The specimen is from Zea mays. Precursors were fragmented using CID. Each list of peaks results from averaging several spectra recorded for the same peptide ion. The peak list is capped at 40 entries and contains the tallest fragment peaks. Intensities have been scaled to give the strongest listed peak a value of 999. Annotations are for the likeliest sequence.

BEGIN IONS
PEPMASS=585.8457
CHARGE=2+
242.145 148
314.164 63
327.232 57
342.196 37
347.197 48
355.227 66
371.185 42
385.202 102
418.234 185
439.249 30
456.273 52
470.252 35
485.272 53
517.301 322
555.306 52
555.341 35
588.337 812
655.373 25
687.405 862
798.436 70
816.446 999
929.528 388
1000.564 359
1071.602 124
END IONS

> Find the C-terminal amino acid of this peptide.
R = arginine.

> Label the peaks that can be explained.
y3 +TAR (347.197) | y4 +A (418.234) | y5 +V (517.301) | y6 +A (588.337) | y7 +V (687.405) | y8 +E (816.446) | y9 +L (929.528) | y10 +A (1000.564) | y11 +A (1071.602) | b3 +VAA (242.145) | b4 +L (355.227) | y8-H2O (798.436) | a4 (327.232) | int. ALE (314.164) | int. LEV (342.196) | int. AALE (385.202)

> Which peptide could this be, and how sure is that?
  VAALEVAVATAR, very high